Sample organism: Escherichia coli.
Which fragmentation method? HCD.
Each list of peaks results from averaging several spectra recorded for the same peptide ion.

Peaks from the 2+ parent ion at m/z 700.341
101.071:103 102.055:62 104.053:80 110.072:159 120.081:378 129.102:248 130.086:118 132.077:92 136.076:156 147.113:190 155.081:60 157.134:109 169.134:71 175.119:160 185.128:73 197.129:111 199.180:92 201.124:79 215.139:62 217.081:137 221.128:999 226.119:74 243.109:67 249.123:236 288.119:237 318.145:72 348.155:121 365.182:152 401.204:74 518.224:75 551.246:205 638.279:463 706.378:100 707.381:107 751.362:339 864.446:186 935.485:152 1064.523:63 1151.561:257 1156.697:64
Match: TFSEAIISGEW(+31.99)K [secure]
Chemical formula: C63H94N14O22 | Monoisotopic mass: 1398.6667 Da | From protein: Glucose-6-phosphate isomerase (pgi, P0A6T1)
Labelled peaks: 221.128 (a2), 638.279 (y5), 120.081 (imm. F), 751.362 (y6), 1151.561 (y10), 129.102 (y1-H2O), 288.119 (int. SEA), 249.123 (b2), 551.246 (y4), 147.113 (y1), 864.446 (y7), 935.485 (y8), 365.182 (y2), 217.081 (int. SE), 348.155 (y2-NH3), 130.086 (y1-NH3), 157.134 (int. AI-CO), 201.124 (int. IS), 518.224 (b5-H2O), 401.204 (int. SEAI), 185.128 (int. AI), 318.145 (b3-H2O), 1064.523 (y9), 102.055 (imm. E)